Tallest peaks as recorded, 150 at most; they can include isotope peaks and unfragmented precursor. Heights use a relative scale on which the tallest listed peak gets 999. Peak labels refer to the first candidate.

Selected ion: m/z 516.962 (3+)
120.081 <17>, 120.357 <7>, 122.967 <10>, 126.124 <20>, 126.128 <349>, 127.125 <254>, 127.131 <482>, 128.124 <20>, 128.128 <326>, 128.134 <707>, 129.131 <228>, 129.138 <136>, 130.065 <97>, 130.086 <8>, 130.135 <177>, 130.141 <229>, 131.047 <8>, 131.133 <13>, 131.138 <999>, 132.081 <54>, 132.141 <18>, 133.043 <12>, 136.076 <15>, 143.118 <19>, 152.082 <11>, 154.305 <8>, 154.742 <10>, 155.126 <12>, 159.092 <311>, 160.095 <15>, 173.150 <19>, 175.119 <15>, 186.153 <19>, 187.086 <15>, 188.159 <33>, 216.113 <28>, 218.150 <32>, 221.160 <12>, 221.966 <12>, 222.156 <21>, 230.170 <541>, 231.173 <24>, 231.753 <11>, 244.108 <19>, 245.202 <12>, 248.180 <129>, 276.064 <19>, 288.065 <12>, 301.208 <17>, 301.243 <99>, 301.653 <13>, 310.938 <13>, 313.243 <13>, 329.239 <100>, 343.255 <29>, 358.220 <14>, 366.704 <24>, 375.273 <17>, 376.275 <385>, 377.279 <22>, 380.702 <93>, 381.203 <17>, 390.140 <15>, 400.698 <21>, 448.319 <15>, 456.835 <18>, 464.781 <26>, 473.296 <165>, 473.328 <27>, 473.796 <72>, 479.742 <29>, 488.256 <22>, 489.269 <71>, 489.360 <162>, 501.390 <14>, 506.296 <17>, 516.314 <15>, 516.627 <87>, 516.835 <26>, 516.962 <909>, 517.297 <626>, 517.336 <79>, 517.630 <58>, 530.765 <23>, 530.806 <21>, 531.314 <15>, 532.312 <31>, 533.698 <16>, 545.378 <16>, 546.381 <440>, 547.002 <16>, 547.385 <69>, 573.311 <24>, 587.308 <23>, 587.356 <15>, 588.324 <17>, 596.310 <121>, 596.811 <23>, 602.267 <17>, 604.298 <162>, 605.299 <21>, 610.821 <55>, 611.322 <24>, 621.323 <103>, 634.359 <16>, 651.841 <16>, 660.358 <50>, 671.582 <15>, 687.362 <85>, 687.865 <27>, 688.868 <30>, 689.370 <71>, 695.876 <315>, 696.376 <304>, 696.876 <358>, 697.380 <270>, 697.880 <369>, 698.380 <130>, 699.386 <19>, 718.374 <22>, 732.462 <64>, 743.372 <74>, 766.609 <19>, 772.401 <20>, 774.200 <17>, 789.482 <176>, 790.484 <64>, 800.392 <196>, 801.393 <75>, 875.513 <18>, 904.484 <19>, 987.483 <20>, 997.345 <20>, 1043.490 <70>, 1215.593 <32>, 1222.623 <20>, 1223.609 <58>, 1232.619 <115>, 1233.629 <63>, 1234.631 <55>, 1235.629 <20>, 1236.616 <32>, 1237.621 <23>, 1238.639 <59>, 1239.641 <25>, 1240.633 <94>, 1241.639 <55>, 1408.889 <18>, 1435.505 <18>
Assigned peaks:
| m/z | ion |
|---|---|
| 376.275 | y1 +K(tmt) |
| 489.360 | y2 +L |
| 546.381 | y3 +G |
| 732.462 | y4 +W |
| 789.482 | y5 +G |
| 473.296 | y6^2+ +R |
| 530.806 | y7^2+ +D |
| 610.821 | y8^2+ +C(cam) |
| 329.239 | b1 +(tmt)-V |
| 489.269 | b2 +C(cam) |
| 604.298 | b3 +D |
| 380.702 | b4^2+ +R |
| 530.765 | b7^2+ +GWG |
| 587.308 | b8^2+ +L |
| 358.220 | y4-NH3^2+ |
| 464.781 | y6-NH3^2+ |
| 743.372 | b4-NH3 |
| 800.392 | b5-NH3 |
| 400.698 | b5-NH3^2+ |
| 1043.490 | b7-NH3 |
| 301.243 | a1 |
| 516.962 | prec^3+ |
| 216.113 | internal-GW-CO |
| 244.108 | internal-GW |
| 276.064 | internal-C(cam)D |
| 133.043 | imm(C(cam)) |
| 159.092 | imm(W) |
| 230.170 | whole tag |
| 126.124 | reporter |
| 126.128 | reporter |
| 127.125 | reporter |
| 127.131 | reporter |
| 128.124 | reporter |
| 128.128 | reporter |
| 128.134 | reporter |
| 129.131 | reporter |
| 129.138 | reporter |
| 130.135 | reporter |
| 130.141 | reporter |
| 131.133 | reporter |
| 131.138 | reporter |
| 132.141 | reporter isotope |
| 160.095 | imm(W) isotope |
| 231.173 | whole tag isotope |
| 377.279 | y1 isotope |
| 381.203 | b4^2+ isotope |
| 473.796 | y6^2+ isotope |
| 517.297 | prec^3+ isotope |
| 517.630 | prec^3+ 2nd isotope |
| 547.385 | y3 isotope |
| 605.299 | b3 isotope |
| 611.322 | y8^2+ isotope |
| 790.484 | y5 isotope |
| 801.393 | b5-NH3 isotope |
Call: (tmt)-VC(cam)DRGWGLK(tmt)
Assignment confidence: 0.99
Mods: a TMT 6/10/11-plex tag on the N-terminus, carbamidomethylation on C2 and a TMT 6/10/11-plex tag on K9
Molecular formula: C63[13C]8H115N17[15N]2O17S
Cleavages seen: 8 of 8
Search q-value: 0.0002
Organism: Homo sapiens
Precursor neutral mass: 1547.864 Da
Order not fixed by the main ion series: none

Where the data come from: The sample was sourced from Homo sapiens. Digest: trypsin. MS instrument: Q Exactive | fragmentation: HCD.